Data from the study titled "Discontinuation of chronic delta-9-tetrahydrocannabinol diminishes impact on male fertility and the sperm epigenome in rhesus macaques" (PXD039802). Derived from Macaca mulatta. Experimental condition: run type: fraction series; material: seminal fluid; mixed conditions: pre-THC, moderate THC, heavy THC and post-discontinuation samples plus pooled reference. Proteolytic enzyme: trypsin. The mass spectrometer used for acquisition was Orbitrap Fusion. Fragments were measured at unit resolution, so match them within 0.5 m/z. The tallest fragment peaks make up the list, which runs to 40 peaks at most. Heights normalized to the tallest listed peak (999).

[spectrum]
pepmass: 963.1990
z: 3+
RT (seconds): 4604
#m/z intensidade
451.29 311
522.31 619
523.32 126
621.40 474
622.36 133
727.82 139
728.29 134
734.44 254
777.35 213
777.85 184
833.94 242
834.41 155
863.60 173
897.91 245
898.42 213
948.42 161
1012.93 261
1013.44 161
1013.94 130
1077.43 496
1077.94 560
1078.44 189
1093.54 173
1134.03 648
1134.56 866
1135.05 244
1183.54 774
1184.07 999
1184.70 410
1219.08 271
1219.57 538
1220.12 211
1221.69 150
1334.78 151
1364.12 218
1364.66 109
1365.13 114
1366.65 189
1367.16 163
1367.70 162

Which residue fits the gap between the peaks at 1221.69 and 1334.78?
Gap: 113.09 | Match: leucine or isoleucine (L/I) | Residue mass: 113.08

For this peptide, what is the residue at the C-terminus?
Residue: lysine (K).

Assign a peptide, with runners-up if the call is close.
#1 (+304.21)-GRTQGGSQTNYVLQTEELVAK(+304.21) - 99%

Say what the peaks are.
| m/z | ion |
|---|---|
| 451.29 | y1 |
| 522.31 | y2 |
| 621.40 | y3 |
| 734.44 | y4 |
| 863.60 | y5 |
| 1093.54 | y7 |
| 1221.69 | y8 |
| 1334.78 | y9 |
| 727.82 | b11^2+ |
| 777.35 | b12^2+ |
| 833.94 | b13^2+ |
| 898.42 | b14^2+ |
| 1012.93 | b16^2+ |
| 1077.94 | b17^2+ |
| 1134.56 | b18^2+ |
| 1184.07 | b19^2+ |
| 1219.57 | b20^2+ |
| 948.42 | b7 or b15^2+ |
| 523.32 | y2 13C |
| 622.36 | y3 13C |

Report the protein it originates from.
Semenogelin II (A0A5F8AN13), residues 178 to 198 (shared; other genes: 2).

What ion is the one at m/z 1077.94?
The peak at m/z 1077.94 is b17^2+: the first 17 residues (GRTQGGSQTNYVLQTEE), charge 2+.